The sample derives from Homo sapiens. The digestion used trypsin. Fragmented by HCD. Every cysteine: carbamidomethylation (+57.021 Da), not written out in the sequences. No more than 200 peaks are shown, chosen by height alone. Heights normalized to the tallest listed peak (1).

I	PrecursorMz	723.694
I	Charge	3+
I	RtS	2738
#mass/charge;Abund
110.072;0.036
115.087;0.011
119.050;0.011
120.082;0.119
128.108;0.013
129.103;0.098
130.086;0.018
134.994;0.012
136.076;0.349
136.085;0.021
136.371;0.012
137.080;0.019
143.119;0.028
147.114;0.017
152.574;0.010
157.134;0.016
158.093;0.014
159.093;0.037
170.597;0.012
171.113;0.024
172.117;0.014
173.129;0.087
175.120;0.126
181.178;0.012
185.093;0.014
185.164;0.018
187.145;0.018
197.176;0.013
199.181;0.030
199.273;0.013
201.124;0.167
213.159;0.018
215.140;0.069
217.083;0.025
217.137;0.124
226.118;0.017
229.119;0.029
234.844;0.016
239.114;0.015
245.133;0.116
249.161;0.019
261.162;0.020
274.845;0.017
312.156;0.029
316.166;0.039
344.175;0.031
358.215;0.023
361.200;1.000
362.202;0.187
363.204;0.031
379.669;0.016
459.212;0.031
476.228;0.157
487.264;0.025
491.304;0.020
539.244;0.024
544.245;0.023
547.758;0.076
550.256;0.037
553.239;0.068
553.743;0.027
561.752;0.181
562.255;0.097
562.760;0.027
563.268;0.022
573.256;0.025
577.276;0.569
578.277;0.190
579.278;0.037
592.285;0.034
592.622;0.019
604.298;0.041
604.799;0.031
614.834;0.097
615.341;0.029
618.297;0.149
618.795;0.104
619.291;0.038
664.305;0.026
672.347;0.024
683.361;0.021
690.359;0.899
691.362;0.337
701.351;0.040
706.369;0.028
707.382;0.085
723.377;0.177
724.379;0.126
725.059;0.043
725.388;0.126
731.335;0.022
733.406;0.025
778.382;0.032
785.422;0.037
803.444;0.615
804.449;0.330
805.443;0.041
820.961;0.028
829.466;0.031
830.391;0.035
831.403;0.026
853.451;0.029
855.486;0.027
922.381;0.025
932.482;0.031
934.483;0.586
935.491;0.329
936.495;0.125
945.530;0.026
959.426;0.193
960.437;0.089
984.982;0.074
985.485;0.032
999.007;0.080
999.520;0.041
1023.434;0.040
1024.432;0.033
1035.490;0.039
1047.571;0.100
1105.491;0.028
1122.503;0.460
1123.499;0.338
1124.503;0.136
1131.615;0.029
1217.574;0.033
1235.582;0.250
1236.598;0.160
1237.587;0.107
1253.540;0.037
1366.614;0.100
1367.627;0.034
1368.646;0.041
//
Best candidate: VTEENKEEYIMLLTDWR, 99%
Formula: C96H149N23O32S
Bond coverage: 15 of 16
Source protein: NEDD4-like E3 ubiquitin-protein ligase WWP2 (WWP2, O00308)
Precursor neutral mass: 2168.060 Da
Order taken from the database: none
Ion assignments:
y1 +R: 175.12
y2 +W: 361.20
y3 +D: 476.23
y4 +T: 577.28
y5 +L: 690.36
y6 +L: 803.44
y7 +M: 934.48
y8 +I: 1047.57
y15²⁺: 984.98
y16²⁺ +T: 1035.49
b2 +VT: 201.12
b4 +EE: 459.21
b5 +N: 573.26
b6 +K: 701.35
b7 +E: 830.39
b8 +E: 959.43
b9 +Y: 1122.50
b9²⁺: 561.75
b10 +I: 1235.58
b10²⁺: 618.30
b11 +M: 1366.61
y1-NH3: 158.09
y2-NH3: 344.18
y5-H2O: 672.35
y6-H2O: 785.42
b3-H2O: 312.16
b9-NH3²⁺: 553.24
b10-H2O: 1217.57
a2: 173.13
internal LT-CO: 187.15
internal LT: 215.14
internal TD: 217.08
internal IM-CO: 217.14
internal IM: 245.13
internal IML: 358.22
internal KEEY: 550.26
imm. Y: 136.08
imm. W: 159.09
imm. Y+i: 137.08
y2+i: 362.20
y2+2i: 363.20
b9-NH3²⁺+i: 553.74
b9²⁺+i: 562.26
b9²⁺+2i: 562.76
y4+i: 578.28
y4+2i: 579.28
b10²⁺+i: 618.80
y5+i: 691.36
y6+i: 804.45
y7+i: 935.49
y7+2i: 936.50
b8+i: 960.44
y15²⁺+i: 985.49
b9+i: 1123.50
b9+2i: 1124.50
b11+i: 1367.63